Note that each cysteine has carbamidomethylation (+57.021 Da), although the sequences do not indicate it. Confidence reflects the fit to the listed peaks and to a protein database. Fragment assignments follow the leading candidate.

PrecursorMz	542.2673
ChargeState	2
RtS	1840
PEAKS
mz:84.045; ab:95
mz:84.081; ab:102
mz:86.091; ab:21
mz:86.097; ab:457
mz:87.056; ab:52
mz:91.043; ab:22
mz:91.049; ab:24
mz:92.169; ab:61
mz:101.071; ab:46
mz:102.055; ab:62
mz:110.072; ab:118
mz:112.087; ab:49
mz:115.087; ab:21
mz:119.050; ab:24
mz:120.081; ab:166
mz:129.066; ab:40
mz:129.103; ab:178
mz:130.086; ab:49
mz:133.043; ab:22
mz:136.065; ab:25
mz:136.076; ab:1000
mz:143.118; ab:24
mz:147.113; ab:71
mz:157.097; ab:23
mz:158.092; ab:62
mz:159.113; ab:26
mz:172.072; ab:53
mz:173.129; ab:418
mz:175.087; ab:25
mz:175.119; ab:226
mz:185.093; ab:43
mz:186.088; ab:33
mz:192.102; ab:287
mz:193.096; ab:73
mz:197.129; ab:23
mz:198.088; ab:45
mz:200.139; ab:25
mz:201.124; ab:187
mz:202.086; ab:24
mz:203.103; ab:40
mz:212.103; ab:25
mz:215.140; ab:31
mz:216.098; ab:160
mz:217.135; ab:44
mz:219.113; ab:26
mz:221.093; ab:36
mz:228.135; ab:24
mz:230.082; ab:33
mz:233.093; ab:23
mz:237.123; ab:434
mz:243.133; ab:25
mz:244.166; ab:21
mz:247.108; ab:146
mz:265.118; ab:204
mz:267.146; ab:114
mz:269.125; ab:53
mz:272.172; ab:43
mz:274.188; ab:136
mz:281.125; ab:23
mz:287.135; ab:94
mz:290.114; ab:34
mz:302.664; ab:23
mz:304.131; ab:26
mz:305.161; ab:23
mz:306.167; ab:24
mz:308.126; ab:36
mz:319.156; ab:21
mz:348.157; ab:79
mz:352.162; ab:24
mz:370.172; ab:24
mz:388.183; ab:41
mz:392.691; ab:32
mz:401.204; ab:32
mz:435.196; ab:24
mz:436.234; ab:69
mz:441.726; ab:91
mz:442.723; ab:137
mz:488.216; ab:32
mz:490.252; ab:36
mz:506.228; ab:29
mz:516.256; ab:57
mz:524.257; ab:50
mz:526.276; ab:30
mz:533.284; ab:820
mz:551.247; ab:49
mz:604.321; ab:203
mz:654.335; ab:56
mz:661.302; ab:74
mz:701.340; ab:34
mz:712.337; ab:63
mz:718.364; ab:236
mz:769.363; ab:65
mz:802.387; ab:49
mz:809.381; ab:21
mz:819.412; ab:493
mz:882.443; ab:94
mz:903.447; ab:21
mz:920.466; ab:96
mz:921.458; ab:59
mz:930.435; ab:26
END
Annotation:
m/z 87.056: immonium N
m/z 112.087: immonium R-17
m/z 120.081: immonium F
m/z 136.076: immonium Y
m/z 158.092: y(1)-17
m/z 175.119: y(1)
m/z 185.093: int(TT-18)
m/z 186.088: int(NA)
m/z 198.088: int(TN-18)
m/z 203.103: int(TT)
m/z 212.103: int(PGG)
m/z 216.098: int(TN)
m/z 237.123: a(2)
m/z 247.108: b(2)-18
m/z 265.118: b(2)
m/z 267.146: y(5)^2
m/z 269.125: int(TNA-18)
m/z 287.135: int(TNA)
m/z 302.664: y(6)^2
m/z 305.161: y(2)-17
m/z 348.157: b(3)-18
m/z 388.183: int(TTNA)
m/z 401.204: y(8)-18^2
m/z 436.234: y(4)
m/z 516.256: y(5)-17
m/z 533.284: y(5)
m/z 551.247: b(5)
m/z 604.321: y(6)
m/z 701.340: y(7)-17
m/z 718.364: y(7)
m/z 802.387: y(8)-17
m/z 819.412: y(8)
m/z 920.466: y(9)
Sequences that fit:
1. YTTNAPGGFR - 99%
Modified residues: none
Chemical formula: C48H70N14O15
Error: +5.1 ppm
Backbone bonds with an ion: 7 of 9
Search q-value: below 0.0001
Protein match: Synaptopodin (Synpo, Q8CC35)
Organism: Mus musculus
Precursor neutral mass: 1082.520 Da

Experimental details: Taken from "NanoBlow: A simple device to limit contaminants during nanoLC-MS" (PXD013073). Origin (species): Mus musculus. Conditions of this sample: material: brain tryptic digest; dose: 100 ng peptide injected. The protease used was trypsin. Fragmentation was carried out by HCD, with Q Exactive as the instrument.